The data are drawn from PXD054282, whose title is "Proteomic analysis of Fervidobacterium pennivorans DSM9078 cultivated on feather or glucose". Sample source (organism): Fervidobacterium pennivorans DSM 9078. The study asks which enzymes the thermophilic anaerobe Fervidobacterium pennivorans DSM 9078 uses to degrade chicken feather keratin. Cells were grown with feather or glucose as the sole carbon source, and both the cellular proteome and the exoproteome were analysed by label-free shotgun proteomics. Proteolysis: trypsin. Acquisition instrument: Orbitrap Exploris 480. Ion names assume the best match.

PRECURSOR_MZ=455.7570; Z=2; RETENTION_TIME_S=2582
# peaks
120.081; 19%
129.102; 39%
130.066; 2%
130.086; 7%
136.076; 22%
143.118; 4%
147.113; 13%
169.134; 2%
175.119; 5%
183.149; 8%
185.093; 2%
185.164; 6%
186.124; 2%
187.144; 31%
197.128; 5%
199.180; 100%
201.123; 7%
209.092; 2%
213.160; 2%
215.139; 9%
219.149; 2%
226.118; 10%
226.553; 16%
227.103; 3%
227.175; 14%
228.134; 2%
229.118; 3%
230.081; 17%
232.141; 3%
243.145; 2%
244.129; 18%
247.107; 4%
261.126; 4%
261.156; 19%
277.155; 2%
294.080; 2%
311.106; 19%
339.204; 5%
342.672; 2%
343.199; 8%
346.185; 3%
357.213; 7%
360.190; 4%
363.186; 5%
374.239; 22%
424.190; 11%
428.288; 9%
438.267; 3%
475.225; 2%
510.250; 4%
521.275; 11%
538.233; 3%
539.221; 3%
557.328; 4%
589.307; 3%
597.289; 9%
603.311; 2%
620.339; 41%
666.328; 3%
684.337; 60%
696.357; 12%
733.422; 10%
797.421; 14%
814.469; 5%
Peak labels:
* 129.102 = y1-H2O
* 130.086 = y1-NH3
* 136.076 = Imm-Y
* 147.113 = y1
* 199.180 = a2
* 227.175 = b2
* 228.134 = int LN
* 243.145 = y2-H2O
* 244.129 = y2-NH3
* 261.126 = int M[Oxidation]L
* 261.156 = y2
* 277.155 = int IY
* 311.106 = int YM[Oxidation]
* 342.672 = y5²⁺
* 357.213 = y3-NH3
* 374.239 = y3
* 424.190 = int IYM[Oxidation]
* 521.275 = y4
* 538.233 = int YM[Oxidation]LN
* 620.339 = y5-CH4SO
* 684.337 = y5
* 733.422 = y6-CH4SO
* 797.421 = y6
Suggested sequence: LIYM[Oxidation]LNK
Probability: 99%
PTMs: oxidation on M4 | Elemental formula: C42H71N9O11S | Intensity explained: 64% | Bonds covered: 6 of 6 | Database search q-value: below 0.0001 | Observed mass: 909.499 Da | Residues whose order the peaks leave open: none